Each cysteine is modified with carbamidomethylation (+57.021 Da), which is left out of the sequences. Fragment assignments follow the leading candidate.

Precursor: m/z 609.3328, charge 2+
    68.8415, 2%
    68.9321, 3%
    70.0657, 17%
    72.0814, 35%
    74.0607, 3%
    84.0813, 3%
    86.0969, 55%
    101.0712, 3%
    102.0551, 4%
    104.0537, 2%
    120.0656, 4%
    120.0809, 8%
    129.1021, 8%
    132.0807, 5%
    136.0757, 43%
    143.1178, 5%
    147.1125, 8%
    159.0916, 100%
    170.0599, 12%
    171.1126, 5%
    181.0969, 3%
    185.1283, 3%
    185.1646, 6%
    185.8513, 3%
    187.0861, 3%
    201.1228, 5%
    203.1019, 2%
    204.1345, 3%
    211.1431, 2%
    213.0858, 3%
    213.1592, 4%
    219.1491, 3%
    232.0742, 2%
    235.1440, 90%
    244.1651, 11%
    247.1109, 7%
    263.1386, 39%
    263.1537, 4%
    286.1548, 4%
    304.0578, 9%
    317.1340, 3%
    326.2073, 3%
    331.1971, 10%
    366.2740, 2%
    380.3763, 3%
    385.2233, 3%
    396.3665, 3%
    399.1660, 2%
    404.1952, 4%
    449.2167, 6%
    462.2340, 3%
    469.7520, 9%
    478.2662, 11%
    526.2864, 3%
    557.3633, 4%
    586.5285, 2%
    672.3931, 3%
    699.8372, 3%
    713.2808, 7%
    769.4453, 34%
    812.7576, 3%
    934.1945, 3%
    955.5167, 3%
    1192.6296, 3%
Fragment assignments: imm. W (159.09) | a2 (235.14) | imm. L/I (86.10) | imm. Y (136.08) | b2 (263.14) | imm. V (72.08) | y7 (769.45) | imm. P (70.07) | y8^2 (478.27) | y2 (244.17) | y3 (331.20) | y8-17^2 (469.75) | y1-18 (129.10) | y1 (147.11) | b3 (449.22) | internal LS (201.12) | internal VW (286.15) | y5 (557.36) | internal PDLLS (526.29) | y8 (955.52) | y7^2 (385.22) | imm. K-17 (84.08) | internal PD (213.09) | y6 (672.39) | internal WPD (399.17)
Potential peptides:
1. YVWPDLLSPK 99%
Precursor mass error: +1.5 ppm
Matched intensity: 77%
Bond coverage: 7 of 9
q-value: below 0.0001
Observed mass: 1216.651 Da
Residues the ladder does not order: Y1-V2

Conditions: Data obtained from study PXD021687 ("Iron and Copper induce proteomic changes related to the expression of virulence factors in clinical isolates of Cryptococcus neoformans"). Source organism: Cryptococcus neoformans VNI. Sample conditions: strain: clinical isolate 2807 (VNI); material: cytoplasmic protein extract of yeast cells; medium: minimal medium. Cleaved with trypsin. Mass spectrometer: Q Exactive HF.